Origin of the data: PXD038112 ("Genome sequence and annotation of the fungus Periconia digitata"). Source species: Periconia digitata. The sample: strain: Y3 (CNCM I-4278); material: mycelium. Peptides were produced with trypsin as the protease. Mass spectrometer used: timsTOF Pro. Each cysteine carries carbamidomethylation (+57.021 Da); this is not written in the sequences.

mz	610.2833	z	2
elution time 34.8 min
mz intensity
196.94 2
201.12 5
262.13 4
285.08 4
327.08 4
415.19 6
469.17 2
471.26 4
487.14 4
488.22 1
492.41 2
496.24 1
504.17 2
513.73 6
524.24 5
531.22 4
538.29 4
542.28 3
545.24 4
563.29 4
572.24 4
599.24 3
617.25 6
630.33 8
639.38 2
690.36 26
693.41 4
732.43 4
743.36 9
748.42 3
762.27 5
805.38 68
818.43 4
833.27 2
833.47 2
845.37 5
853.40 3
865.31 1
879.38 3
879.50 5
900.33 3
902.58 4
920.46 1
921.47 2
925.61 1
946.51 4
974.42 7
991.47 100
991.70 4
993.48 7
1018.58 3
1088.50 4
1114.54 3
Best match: DIWDSDLIDK (probable)
Theoretical neutral mass: 1218.5768 Da
Bond coverage: 6 of 9
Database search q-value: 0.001
Organism: Periconia digitata
Precursor neutral mass: 1218.552 Da
Order taken from the database: D1-I2, D6-L7, D9-K10
Interpreted peaks:
- y8+, 991.47
- y7+, 805.38
- y6+, 690.36
- y8-NH3+, 974.42
- b5+, 617.25
- b3+, 415.19
- b7+, 845.37
- a2+, 201.12
- y2+, 262.13
- b5-H2O+, 599.24
- y8++, 496.24